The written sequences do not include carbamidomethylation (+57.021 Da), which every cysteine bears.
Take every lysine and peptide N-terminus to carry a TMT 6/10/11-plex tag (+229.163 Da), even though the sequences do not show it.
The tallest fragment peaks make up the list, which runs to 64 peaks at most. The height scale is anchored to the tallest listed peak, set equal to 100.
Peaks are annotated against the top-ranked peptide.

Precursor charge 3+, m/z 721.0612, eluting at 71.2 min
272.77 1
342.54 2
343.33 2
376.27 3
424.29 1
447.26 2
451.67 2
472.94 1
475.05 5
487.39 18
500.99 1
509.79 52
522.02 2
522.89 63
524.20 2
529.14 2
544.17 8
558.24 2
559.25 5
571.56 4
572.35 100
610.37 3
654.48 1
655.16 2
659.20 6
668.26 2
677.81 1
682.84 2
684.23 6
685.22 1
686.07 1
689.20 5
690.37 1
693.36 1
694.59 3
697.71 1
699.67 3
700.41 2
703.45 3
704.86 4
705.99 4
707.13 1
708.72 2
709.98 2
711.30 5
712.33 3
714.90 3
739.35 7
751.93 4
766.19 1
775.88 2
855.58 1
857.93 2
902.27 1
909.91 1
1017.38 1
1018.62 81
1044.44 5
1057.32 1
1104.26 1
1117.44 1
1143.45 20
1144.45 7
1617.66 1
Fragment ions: 376.27 = y1, 544.17 = y3, 659.20 = y4, 1018.62 = y7, 509.79 = y7²⁺, 559.25 = y8²⁺, 694.59 = y11²⁺, 487.39 = b7²⁺, 1044.44 = b8, 522.89 = b8²⁺, 1143.45 = b9, 572.35 = b9²⁺, 751.93 = b12²⁺, 1144.45 = b9 isotope
Candidate: VGPQYQAAVPDFDPAK (99%)
Elemental formula: C94[13C]8H155N21[15N]2O28
Monoisotopic mass: 2160.1621 Da
Precursor mass error: -0.2 ppm
Share of listed intensity explained: 77%
Cleavages seen: 7 of 15
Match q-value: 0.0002
Protein match: REST corepressor 1 (Rcor1, Q8CFE3)
Location: 101-116

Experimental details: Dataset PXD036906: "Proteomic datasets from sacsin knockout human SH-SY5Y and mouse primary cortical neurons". Sample source (organism): Mus musculus. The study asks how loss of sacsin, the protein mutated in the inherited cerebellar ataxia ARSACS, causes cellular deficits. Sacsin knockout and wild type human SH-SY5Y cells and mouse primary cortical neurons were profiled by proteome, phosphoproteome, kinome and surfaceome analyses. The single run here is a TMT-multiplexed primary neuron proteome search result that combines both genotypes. Enzyme used for proteolysis: trypsin. Acquired with CID fragmentation. Fragment m/z values are accurate only to about 0.5.